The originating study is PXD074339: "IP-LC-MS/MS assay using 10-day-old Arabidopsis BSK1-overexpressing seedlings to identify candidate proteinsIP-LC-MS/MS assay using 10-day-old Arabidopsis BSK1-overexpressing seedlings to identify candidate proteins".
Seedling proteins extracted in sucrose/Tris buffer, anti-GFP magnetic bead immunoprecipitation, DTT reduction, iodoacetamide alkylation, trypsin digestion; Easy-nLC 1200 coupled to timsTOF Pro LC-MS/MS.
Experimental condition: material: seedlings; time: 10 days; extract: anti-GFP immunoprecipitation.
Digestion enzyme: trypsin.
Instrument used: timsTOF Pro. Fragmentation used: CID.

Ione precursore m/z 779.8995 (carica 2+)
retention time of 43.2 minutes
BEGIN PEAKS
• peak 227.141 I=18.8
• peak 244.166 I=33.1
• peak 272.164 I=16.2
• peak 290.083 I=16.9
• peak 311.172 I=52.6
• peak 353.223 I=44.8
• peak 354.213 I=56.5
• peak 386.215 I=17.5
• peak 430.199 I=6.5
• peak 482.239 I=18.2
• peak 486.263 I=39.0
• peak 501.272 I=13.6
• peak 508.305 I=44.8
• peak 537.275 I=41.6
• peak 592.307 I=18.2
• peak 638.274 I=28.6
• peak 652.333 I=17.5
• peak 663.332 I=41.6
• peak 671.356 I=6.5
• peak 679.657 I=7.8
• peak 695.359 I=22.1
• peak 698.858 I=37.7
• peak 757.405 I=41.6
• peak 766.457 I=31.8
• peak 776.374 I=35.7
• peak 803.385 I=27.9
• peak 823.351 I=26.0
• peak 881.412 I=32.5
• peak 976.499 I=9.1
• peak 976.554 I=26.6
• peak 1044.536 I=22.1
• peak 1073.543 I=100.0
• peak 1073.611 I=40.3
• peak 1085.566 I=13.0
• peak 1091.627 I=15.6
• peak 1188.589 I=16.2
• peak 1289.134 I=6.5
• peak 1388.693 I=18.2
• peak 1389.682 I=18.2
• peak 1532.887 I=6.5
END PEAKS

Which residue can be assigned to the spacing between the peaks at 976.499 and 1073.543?
The gap comes to 97.044. The residue that fits is proline (P), residue mass 97.053.

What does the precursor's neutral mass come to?
1557.784 Da, the result of (m/z minus 1.00728) times 2.

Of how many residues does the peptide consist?
13 residues long.

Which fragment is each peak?
1073.54 [y9] | 353.22 [b3-18] | 537.28 [y9^2+] | 486.26 [b4] | 776.37 [y6] | 244.17 [a2] | 1044.54 [b9] | 1388.69 [y12] | 386.22 [y3] | 652.33 [b6-18] | 272.16 [b2] | 1188.59 [y10] | 976.50 [y8]

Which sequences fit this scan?
[Carbamidomethyl]-ITVDPSLNFENPR (fairly high, 85%)

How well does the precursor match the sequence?
Error in ppm: +3.7 (calculated m/z 779.8966).

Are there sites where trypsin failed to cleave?
Missed sites: 0.

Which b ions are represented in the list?
b2, b4 and b9.